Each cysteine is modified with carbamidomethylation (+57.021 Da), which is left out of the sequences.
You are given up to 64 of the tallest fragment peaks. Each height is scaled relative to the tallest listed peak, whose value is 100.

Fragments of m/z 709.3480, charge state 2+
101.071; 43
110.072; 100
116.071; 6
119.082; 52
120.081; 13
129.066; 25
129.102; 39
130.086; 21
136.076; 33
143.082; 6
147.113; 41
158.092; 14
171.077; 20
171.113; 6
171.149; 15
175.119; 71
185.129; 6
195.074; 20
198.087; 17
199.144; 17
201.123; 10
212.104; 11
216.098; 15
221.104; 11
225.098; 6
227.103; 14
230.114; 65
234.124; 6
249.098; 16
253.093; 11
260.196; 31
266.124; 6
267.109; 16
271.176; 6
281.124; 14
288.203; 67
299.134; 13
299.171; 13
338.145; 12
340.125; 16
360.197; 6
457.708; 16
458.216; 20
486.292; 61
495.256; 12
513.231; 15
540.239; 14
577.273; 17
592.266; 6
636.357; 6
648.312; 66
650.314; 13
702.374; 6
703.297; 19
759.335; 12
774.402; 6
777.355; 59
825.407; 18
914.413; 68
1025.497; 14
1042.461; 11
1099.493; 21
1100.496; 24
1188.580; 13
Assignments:
101.071,Q immonium
110.072,H immonium
129.102,y1-H2O
130.086,y1-NH3
136.076,Y immonium
147.113,y1
212.104,b2-H2O
230.114,b2
260.196,y2
340.125,internal SHD
457.708,b8-H2O++
486.292,y4
650.314,y11-NH3++
825.407,y7
914.413,b8-H2O
1188.580,y10
Suggested sequence: TQYSLSHDPELK
Confidence: very likely, 90%
Modified residues: none | Chemical formula: C62H96N16O22 | Precursor mass error: -5.0 ppm | Explained intensity: 41% | Backbone bonds with an ion: 5 of 11 | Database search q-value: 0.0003 | Protein's organism: Neurospora crassa

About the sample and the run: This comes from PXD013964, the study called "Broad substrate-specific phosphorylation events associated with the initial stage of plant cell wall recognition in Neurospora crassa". Sample: Neurospora crassa. Experimental condition: strain: FGSC 2489; genotype: wild type; medium: Vogel's salts, pre-grown on 2% sucrose; treatment: glucomannodextrins; dose: 2 mM; time: 2 minute. Proteins were proteolysed with trypsin. The spectra were recorded on Q Exactive.